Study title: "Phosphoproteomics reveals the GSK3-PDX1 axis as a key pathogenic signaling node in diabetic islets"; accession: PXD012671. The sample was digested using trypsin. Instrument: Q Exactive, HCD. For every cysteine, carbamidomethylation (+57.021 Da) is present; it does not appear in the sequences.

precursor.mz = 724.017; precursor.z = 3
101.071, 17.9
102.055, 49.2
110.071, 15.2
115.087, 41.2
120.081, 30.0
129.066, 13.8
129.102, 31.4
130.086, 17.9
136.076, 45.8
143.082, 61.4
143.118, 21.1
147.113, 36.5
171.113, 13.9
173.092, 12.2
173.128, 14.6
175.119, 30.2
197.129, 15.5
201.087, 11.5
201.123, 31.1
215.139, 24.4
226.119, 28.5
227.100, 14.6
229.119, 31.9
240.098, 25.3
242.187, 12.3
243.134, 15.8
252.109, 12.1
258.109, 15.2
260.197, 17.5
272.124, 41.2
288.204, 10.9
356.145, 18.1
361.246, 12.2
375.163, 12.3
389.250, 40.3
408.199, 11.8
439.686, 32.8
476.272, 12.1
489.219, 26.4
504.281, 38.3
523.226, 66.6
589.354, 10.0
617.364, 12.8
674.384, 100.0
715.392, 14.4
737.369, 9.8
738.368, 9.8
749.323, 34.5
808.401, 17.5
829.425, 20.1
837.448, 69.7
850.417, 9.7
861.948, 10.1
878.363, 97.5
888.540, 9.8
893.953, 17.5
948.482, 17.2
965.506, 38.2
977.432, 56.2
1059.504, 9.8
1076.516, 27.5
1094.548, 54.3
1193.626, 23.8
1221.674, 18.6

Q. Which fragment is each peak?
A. 175.12 (y1+), 288.20 (y2+), 389.25 (y3+), 504.28 (y4+), 617.36 (y5+), 674.38 (y6+), 837.45 (y7+), 965.51 (y8+), 1094.55 (y9+), 1193.63 (y10+), 252.11 (b2+), 408.20 (b4+), 523.23 (b5+), 749.32 (b7+), 375.16 (b7++), 878.36 (b8+), 439.69 (b8++), 977.43 (b9+), 489.22 (b9++), 948.48 (y8-NH3+), 143.12 (internal GI-CO), 171.11 (internal GI), 197.13 (internal TI-H2O), 201.12 (internal EV-CO), 215.14 (internal TI), 229.12 (internal EV), 240.10 (internal EQ-H2O), 258.11 (internal EQ), 272.12 (internal GVD), 356.15 (internal PEE), 101.07 (Q immonium), 102.06 (E immonium), 110.07 (H immonium), 136.08 (Y immonium)

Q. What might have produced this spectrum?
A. HNGVDPEEVVEQYGIDTIR [99%]

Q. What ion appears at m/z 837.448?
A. The annotation at m/z 837.448 is y7+, which stands for the last 7 residues (YGIDTIR), charge 1+.

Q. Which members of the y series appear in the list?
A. y1, y2, y3, y4, y5, y6, y7, y8, y9 and y10.

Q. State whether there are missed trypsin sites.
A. None.

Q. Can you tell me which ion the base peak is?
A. m/z 674.384 corresponds to y6+, i.e. the last 6 residues (GIDTIR), charge 1+.